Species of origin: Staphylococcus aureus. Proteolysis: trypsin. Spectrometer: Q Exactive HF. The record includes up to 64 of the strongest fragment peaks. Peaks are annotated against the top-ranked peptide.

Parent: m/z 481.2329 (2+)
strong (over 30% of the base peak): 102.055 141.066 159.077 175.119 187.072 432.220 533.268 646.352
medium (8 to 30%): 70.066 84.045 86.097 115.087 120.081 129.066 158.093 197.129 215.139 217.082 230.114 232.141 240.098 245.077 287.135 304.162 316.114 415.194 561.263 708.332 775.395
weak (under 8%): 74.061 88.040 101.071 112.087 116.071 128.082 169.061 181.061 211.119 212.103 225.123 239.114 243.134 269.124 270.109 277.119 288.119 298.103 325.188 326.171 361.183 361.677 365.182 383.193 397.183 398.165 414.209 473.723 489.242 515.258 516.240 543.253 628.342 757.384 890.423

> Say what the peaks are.
74.06 = imm T; 84.05 = imm E-H2O; 86.10 = imm L/I; 88.04 = imm D; 101.07 = imm Q; 102.06 = imm E; 112.09 = imm R-NH3; 158.09 = y(1)-NH3; 159.08 = a(2); 169.06 = b(2)-H2O; 175.12 = y(1); 187.07 = b(2); 197.13 = int. LT-H2O; 212.10 = int. TQ-H2O; 215.14 = int. LT; 217.08 = int. DE-CO; 225.12 = int. EL-H2O; 230.11 = int. TQ; 243.13 = int. EL; 245.08 = int. DE; 287.14 = y(2)-NH3; 288.12 = a(3); 298.10 = b(3)-H2O; 304.16 = y(2); 316.11 = b(3); 414.21 = y(3)-H2O; 415.19 = y(3)-NH3; 432.22 = y(3); 515.26 = y(4)-H2O; 516.24 = y(4)-NH3; 533.27 = y(4); 628.34 = y(5)-H2O; 646.35 = y(5); 757.38 = y(6)-H2O; 775.40 = y(6); 890.42 = y(7)

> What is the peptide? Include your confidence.
* ADELTQER | 99%

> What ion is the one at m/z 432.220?
The peak at m/z 432.220 comes from y(3), that is, the last 3 residues (QER), charge 1+.

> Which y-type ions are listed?
y1, y2, y3, y4, y5, y6 and y7.

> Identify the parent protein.
Nucleoid-associated protein SAV0479 (SAV0479, P67262), residues 85 to 92.

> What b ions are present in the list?
b2 and b3.